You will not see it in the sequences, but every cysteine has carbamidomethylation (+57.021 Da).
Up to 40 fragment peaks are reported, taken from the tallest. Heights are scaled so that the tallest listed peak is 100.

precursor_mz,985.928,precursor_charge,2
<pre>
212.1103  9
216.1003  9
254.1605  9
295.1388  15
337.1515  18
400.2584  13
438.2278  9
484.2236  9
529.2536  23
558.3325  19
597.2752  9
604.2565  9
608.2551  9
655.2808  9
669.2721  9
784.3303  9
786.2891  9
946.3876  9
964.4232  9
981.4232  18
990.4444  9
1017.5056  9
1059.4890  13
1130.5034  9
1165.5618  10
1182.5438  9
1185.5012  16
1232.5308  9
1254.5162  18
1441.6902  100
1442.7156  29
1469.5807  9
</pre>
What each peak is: y3 +FGN at 337.1515, y4 +F at 484.2236, y9 at 990.4444, b2 +SQ at 216.1003, b9 at 981.4232, b11 +GF at 1185.5012, b3-H2O at 295.1388, b9-NH3 at 964.4232
Top candidate: SQPAGYDYVGFTNSFFGN
Confidence in the match: 90%
Matched intensity: 22%
Backbone bonds with an ion: 5 of 17
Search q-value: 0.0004
Taxon: Mus musculus
Precursor neutral mass: 1969.841 Da

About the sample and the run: This sample is of Mus musculus origin. The sample: material: liver. Proteolysis: trypsin. Data acquired on TripleTOF 5600.